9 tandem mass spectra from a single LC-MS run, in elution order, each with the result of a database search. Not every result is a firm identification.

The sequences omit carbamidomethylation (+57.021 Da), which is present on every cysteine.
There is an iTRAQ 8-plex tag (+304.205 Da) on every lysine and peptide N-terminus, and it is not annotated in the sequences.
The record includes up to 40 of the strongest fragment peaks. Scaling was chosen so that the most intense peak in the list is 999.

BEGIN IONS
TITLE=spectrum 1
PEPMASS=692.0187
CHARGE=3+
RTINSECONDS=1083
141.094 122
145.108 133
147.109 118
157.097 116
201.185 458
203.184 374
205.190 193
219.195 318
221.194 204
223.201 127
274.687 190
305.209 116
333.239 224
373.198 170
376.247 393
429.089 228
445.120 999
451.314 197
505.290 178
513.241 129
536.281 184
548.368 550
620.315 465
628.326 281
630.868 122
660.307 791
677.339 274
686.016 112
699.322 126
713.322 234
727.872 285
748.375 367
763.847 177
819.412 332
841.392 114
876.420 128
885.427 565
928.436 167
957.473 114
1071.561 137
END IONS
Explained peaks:
274.69 y2(2+)
305.21 whole tag
376.25 b1
451.31 y1
505.29 b2
536.28 y7(2+)
548.37 y2
620.32 b3
628.33 y9(2+)
677.34 b4
686.02 prec-18(3+)
727.87 y12(2+)
748.38 b5
819.41 b6
841.39 y14-17(2+)
957.47 y6-17
1071.56 y7
Top candidate: AEDGAAPSPSSETPK + a sodium ion in place of a proton (+21.982 Da) (site open)
Confidence: 90%

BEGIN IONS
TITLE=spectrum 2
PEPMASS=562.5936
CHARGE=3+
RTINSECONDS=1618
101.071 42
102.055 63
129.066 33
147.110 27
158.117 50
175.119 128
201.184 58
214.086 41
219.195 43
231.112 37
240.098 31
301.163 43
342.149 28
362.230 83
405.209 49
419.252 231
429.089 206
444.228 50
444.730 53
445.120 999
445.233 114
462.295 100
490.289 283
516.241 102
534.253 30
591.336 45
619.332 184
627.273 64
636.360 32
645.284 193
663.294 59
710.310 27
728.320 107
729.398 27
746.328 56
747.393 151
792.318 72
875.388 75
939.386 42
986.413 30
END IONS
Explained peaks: no ion series assigned
Top candidate: no peptide assigned

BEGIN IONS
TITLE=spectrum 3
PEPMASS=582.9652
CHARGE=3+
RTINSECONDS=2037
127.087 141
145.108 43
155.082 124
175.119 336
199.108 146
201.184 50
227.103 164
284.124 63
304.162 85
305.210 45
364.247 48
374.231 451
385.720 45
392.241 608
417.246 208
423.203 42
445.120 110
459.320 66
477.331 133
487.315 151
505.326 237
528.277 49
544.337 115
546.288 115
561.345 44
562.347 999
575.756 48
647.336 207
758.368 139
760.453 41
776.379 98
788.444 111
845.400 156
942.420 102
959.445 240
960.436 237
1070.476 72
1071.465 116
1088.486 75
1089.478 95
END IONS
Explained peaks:
127.09 internal-GP-28
155.08 internal-GP
175.12 y1
199.11 internal-PE-28
227.10 internal-PE
284.12 internal-GPE
304.16 y2
305.21 whole tag
364.25 a1
392.24 b1
417.25 y3
423.20 y7(2+)
477.33 a2
487.32 b2-18
505.33 b2
528.28 y4-18
544.34 b3-18
546.29 y4
562.35 b3
647.34 y5
758.37 y6-18
760.45 a5
776.38 y6
788.44 b5
845.40 y7
942.42 y8-17
959.45 y8
960.44 y8 iso1
1070.48 y9-18
1071.47 y9-17
1088.49 y9
1089.48 y9 iso1
Top candidate: SLGPENS[-18.0106]ETELER
Confidence: 65%
Could also be: SLGPENSE[-18.0106]TELER (25%)
The fragments leave the site open.

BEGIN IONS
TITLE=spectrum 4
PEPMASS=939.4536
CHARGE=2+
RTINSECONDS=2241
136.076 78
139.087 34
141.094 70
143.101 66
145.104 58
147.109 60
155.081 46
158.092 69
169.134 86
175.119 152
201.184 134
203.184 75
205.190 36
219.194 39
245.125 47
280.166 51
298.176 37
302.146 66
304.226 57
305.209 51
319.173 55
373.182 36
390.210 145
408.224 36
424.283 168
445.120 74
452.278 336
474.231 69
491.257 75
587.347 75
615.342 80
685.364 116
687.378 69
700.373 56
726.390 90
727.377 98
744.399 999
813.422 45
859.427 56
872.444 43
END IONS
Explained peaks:
136.08 imm. Y
155.08 internal-GP
158.09 y1-17
175.12 y1
245.13 y2-17
280.17 internal-PVT-18
298.18 internal-PVT
302.15 y3-17
305.21 whole tag
319.17 y3
373.18 y4-17
390.21 y4
424.28 a1
452.28 b1
474.23 y5-17
491.26 y5
587.35 a2
615.34 b2
687.38 y7
727.38 y8-17
859.43 y9
872.44 b4
Top candidate: FYEQM[+15.9949]N[+0.9840]GPVTAGSR
Confidence: 90%
Calculated monoisotopic mass: 1876.8932 Da | Intensity explained: 47%

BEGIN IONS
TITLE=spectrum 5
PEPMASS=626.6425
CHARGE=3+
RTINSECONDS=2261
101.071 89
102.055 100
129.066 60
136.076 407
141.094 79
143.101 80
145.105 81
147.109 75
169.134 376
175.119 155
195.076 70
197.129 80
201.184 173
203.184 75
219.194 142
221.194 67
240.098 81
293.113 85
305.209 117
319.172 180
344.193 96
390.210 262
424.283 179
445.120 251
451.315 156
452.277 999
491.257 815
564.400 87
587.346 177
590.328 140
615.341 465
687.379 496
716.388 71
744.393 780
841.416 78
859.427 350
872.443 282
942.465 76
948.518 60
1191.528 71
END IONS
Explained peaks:
101.07 imm. Q
102.06 imm. E
129.07 internal-AG
136.08 imm. Y
169.13 internal-PV-28
175.12 y1
197.13 internal-PV
293.11 internal-YE
305.21 whole tag
319.17 y3
344.19 y7(2+)
390.21 y4
424.28 a1
452.28 b1
491.26 y5
587.35 a2
590.33 y6
615.34 b2
687.38 y7
716.39 a3
744.39 b3
841.42 y9-18
859.43 y9
872.44 b4
942.47 y10-64
1191.53 b7
Top candidate: FYEQM[+15.9949]N[+0.9840]GPVTAGSR
Confidence: 85%
Could also be: FYEQM[+15.9949]NGPVTAGSR selected as M+1 (5%)
The 1 Da shift has two readings: isotope or deamidation.
Calculated monoisotopic mass: 1876.8932 Da | Intensity explained: 83%

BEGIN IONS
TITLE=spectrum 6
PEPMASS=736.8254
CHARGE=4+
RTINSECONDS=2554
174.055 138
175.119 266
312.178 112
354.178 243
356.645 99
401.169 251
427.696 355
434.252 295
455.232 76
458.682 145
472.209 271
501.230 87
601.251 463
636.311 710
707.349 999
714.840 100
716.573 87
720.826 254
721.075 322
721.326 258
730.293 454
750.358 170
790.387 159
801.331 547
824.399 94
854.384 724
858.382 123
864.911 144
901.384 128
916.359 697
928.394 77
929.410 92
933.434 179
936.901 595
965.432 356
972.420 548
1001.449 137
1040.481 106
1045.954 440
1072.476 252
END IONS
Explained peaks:
175.12 y1
312.18 y2
356.65 y5-18(2+)
401.17 y6(2+)
434.25 b1
458.68 y7(2+)
472.21 y3
601.25 y4
636.31 b3
707.35 b4
714.84 b10(2+)
720.83 prec-64(4+)
721.08 prec-64(4+) iso1
721.33 prec-64(4+) iso2
730.29 y5
750.36 b11(2+)
790.39 b5-64
801.33 y6
854.38 b5
901.38 y14(2+)
916.36 y7
928.39 y15-17(2+)
936.90 y15(2+)
965.43 b14(2+)
972.42 y16(2+)
1001.45 b6
1045.95 y17(2+)
Top candidate: ESDAM[+15.9949]FAAERAPDW[+31.9898]VDAEECHR
Confidence: 85%
Calculated monoisotopic mass: 2943.2706 Da | Intensity explained: 83% | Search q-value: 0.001

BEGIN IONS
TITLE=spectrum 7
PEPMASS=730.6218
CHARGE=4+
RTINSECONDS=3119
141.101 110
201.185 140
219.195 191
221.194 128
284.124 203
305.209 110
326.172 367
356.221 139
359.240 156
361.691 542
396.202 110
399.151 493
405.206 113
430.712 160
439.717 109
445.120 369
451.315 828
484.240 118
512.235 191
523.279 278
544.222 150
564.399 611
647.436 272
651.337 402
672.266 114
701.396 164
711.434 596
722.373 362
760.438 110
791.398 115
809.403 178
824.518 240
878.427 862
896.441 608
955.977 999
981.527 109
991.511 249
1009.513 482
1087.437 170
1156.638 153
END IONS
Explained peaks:
284.12 internal-PAD
305.21 whole tag
356.22 y3(2+)
399.15 internal-PADD
451.32 y1
512.24 internal-PADDL
523.28 b1
564.40 y2
647.44 y3-64
651.34 b2
672.27 internal-PADDLC
711.43 y3
722.37 b3
791.40 b4-18
809.40 b4
824.52 y4
878.43 b5-18
896.44 b5
955.98 y14(2+)
981.53 a6
991.51 b6-18
1009.51 b6
Top candidate: W[+31.9898]QASSLPADDLCTENAIM[+15.9949]LK
Confidence: 90%
Calculated monoisotopic mass: 2918.4615 Da | Intensity explained: 72% | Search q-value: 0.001

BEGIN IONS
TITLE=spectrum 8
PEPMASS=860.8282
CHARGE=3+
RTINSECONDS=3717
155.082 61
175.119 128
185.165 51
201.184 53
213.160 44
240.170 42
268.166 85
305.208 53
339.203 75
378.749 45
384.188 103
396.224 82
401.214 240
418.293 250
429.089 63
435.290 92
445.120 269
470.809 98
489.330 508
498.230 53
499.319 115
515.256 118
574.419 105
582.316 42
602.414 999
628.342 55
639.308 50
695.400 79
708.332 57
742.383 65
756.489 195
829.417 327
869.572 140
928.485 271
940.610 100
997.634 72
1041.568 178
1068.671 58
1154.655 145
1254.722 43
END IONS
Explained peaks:
155.08 internal-PG
175.12 y1
185.17 internal-VL-28
213.16 internal-VL
268.17 internal-IPG
305.21 whole tag
339.20 internal-AIPG
384.19 y3-17
396.22 internal-PGLAG
401.21 y3
418.29 b1
489.33 b2
498.23 y4-17
515.26 y4
574.42 a3
602.41 b3
628.34 y5
742.38 y6
756.49 b5
829.42 y7
869.57 b6
928.49 y8
940.61 b7
997.63 b8
1041.57 y9
1068.67 b9
1154.66 y10
Top candidate: IAIPGLAGAGN[+0.9840]SVLLVSNLNPER
Confidence: 55%
Could also be: IAIPGLAGAGNSVLLVSNLNPER selected as M+1 (35%)

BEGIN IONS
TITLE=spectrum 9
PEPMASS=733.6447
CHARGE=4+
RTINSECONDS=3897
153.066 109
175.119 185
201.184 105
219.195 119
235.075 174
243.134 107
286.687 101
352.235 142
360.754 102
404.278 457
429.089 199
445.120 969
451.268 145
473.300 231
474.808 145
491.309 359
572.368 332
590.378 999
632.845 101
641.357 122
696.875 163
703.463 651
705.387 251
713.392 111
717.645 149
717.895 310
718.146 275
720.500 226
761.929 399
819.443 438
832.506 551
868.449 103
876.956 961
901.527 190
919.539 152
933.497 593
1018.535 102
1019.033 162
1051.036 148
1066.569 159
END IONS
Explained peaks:
175.12 y1
235.08 internal-SM[+15.9949]
243.13 internal-LE
360.75 y3(2+)
404.28 b1
473.30 b2-18
474.81 y5(2+)
491.31 b2
572.37 b3-18
590.38 b3
632.85 y7-17(2+)
641.36 y7(2+)
696.88 y8-17(2+)
703.46 b4
705.39 y8(2+)
717.65 prec-64(4+)
717.90 prec-64(4+) iso1
718.15 prec-64(4+) iso2
720.50 y3
761.93 y9(2+)
819.44 y10(2+)
832.51 b5
868.45 y11-17(2+)
876.96 y11(2+)
901.53 b6-18
919.54 b6
933.50 y12(2+)
1066.57 b7
Top candidate: VSVLESM[+15.9949]IDDLQW[+31.9898]DIDKIR
Confidence: 85%
Calculated monoisotopic mass: 2930.5520 Da | Intensity explained: 79% | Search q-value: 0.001

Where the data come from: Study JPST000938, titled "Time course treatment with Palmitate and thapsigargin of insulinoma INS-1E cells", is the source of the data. The sample analysed here came from Rattus rattus. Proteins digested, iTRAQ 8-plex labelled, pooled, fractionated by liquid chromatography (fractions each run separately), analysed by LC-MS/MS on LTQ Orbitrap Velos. The sample: material: INS-1E insulinoma cells; strain: INS-1E. Digestion enzyme: trypsin. MS2 spectra: HCD, acquired on LTQ Orbitrap Velos.